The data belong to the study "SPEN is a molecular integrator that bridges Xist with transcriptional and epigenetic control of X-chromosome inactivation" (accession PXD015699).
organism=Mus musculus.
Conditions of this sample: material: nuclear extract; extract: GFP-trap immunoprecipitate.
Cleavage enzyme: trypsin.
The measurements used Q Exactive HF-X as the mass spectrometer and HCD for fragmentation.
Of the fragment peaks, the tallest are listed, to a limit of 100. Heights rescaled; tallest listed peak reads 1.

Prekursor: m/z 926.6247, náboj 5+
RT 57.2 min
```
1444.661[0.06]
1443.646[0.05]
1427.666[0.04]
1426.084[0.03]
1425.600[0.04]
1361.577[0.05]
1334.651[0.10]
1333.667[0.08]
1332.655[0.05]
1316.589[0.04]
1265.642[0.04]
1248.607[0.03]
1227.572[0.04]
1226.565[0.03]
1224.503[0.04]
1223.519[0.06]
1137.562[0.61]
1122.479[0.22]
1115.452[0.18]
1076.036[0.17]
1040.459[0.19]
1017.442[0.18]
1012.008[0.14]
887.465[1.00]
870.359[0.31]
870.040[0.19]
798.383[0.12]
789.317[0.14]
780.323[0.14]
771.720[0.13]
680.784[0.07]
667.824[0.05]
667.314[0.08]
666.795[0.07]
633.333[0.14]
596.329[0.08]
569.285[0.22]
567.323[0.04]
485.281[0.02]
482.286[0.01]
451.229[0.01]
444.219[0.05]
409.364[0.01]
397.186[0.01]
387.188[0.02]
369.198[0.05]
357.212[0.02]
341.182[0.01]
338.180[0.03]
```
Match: FNEDRDFQGNHFDQYEEGHLEIEQASLDKPIESDNIGHR
Match confidence: 0.90
Chemical formula: C199H290N58O71
Calculated mass: 4628.0865 Da
Share of listed intensity explained: 36%
Bond coverage: 12 of 38
Taxon: Mus musculus
Neutral mass: 4628.087 Da
Order not fixed by the main ion series: F1-N10, F12-H19, I22-E23, Q24-D28, P30-E32, S33-D34, G37-R39
Assignments: 341.18: internal-DKP | 357.21: internal-LDK | 369.20: y3 | 387.19: internal-ASLD | 482.29: y4 | 569.29: y10^2+ | 596.33: y5 | 633.33: y11^2+ | 680.78: b11^2+ | 789.32: b19^3+ | 798.38: y7 | 870.04: b21^3+ | 1076.04: y19^2+ | 1137.56: y10 | 1223.52: b10 | 1265.64: y11 | 1425.60: b23^2+